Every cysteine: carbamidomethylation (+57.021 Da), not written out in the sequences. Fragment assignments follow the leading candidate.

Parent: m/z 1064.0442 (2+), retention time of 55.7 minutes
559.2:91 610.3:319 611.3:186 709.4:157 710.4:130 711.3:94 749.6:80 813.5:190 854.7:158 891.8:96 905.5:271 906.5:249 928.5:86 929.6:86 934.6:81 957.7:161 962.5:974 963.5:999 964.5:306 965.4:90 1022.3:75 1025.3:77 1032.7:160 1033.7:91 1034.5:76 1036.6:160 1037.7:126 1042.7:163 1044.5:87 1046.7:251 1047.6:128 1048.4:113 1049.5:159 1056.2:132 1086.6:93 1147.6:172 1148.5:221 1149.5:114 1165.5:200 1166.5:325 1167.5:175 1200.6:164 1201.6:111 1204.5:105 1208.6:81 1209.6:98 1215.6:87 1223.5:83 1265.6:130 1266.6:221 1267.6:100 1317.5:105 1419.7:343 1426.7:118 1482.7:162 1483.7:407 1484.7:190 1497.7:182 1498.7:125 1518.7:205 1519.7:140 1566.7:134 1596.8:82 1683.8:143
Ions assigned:
- y5, 610.3
- y6, 709.4
- y8, 905.5
- y9, 962.5
- y10-NH3, 1044.5
- b11-H2O, 1147.6
- b11, 1165.5
- b12-H2O, 1204.5
- y11, 1208.6
- y12, 1265.6
- y14, 1482.7
Peptide call: LTMVSLGCGFVGPVVGGWYK (prob. 90%)
PTMs: only the fixed ones
Bond coverage: 7 of 19
Termini: one end was not made by the enzyme

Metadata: Fragmentation by CID; spectra measured on Orbitrap Fusion ETD. The fragment scans are low resolution (about ±0.5 m/z). No biological sample was used; the peptides were synthesised.